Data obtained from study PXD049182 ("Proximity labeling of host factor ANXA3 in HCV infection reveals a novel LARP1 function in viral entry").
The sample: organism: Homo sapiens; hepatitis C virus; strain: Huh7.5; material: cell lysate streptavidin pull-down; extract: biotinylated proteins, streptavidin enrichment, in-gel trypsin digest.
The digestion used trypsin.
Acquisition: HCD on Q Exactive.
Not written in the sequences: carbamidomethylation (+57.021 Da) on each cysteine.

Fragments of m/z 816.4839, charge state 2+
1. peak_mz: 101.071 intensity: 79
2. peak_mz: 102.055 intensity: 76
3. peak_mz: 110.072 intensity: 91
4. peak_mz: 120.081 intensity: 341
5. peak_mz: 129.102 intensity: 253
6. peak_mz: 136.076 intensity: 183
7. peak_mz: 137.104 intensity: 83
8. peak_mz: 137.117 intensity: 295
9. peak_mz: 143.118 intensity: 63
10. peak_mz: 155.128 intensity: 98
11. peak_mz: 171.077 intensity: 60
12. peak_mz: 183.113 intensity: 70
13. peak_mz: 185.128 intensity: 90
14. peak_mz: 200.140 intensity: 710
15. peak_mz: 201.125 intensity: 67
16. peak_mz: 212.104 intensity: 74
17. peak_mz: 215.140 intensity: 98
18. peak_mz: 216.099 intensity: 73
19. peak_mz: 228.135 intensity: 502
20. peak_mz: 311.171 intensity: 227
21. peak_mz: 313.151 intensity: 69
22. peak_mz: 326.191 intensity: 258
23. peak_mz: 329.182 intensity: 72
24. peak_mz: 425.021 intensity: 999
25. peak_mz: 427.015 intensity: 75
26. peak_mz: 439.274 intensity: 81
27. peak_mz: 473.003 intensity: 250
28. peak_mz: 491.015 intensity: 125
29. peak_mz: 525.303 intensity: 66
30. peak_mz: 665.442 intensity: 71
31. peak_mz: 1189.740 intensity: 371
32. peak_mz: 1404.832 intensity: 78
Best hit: NLTNPNTVIILIGNK(+8)
Reliability: 99%
Chemical formula: C66[13C]6H126N18[15N]2O22
Calculated mass: 1630.9498 Da
Error: +2.1 ppm
Explained intensity: 54%
Cleavages seen: 7 of 14
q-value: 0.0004
Measured neutral mass: 1630.953 Da
Order not fixed by the main ion series: N1-L2, P5-I9, G13-N14
Annotated peaks: 155.128 = y1+ +K(+8) | 326.191 = y3+ +GN | 439.274 = y4+ +I | 665.442 = y6+ +IL | 1189.740 = y11+ | 1404.832 = y13+ +TN | 228.135 = b2+ +NL | 329.182 = b3+ +T | 137.117 = y1-H2O+ | 311.171 = b3-H2O+ | 200.140 = a2+ | 183.113 = int TV-H2O | 201.125 = int TV | 212.104 = int NP | 215.140 = int LT | 216.099 = int TN | 313.151 = int TNP | 525.303 = int PNTVI